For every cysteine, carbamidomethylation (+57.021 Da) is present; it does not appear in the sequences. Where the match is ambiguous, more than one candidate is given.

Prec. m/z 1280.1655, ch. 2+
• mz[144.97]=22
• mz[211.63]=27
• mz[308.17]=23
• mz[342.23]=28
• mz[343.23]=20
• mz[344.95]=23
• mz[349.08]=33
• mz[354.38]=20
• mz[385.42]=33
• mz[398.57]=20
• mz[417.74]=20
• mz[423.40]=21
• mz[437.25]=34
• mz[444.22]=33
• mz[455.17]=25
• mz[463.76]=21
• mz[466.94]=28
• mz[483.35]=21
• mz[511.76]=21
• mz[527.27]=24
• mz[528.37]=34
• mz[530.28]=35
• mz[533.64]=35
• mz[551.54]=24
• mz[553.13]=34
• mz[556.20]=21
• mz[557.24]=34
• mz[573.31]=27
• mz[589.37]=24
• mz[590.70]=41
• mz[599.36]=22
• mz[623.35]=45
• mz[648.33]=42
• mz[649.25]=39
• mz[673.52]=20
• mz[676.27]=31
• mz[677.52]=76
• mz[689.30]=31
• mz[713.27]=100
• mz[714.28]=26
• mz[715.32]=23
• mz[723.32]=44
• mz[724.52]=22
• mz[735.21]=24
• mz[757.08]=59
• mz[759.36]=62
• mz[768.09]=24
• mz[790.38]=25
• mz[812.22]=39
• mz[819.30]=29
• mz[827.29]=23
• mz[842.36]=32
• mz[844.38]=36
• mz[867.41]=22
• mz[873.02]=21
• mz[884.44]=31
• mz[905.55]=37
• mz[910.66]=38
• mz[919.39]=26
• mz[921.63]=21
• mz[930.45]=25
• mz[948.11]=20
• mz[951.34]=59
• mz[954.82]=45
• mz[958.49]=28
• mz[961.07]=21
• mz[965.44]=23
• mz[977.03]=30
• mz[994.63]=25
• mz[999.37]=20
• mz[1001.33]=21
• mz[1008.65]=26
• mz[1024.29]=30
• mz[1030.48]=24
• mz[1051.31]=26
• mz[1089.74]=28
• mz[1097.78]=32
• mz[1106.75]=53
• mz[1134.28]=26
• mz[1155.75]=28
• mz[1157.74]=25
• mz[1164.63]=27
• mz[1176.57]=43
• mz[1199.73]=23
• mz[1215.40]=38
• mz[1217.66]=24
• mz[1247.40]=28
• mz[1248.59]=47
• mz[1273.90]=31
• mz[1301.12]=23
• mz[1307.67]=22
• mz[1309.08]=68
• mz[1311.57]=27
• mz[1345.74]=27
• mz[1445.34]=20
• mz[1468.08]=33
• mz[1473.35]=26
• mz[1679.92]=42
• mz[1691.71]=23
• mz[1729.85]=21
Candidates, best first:
1) LDILVNAAAGNFLAAAEDLSPNGFR (low, 45%)
2) IDILVNAAAGNFLAAAEDLSPNGFR (low, 45%)
Mass alone cannot separate the I and L versions.
Observed mass: 2558.316 Da
Fragment assignments for the first candidate: 677.52 -> y6 | 790.38 -> y7 | 905.55 -> y8 | 1176.57 -> y11 | 342.23 -> b3 | 455.17 -> b4 | 1199.73 -> b12 | 573.31 -> y5-NH3 | 437.25 -> b4-H2O | 921.63 -> b10-NH3

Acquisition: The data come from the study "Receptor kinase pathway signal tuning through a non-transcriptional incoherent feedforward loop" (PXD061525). The sample analysed here came from Arabidopsis thaliana. Conditions of this sample: treatment: CLE45 peptide; material: roots; dose: 20 nM; time: 3 h treatment; extract: anti-GFP immunoprecipitate, gel lane 15-250 kDa. Cleavage enzyme: trypsin. The instrument used was Orbitrap Fusion. MS2 resolution: low (0.5 m/z tolerance).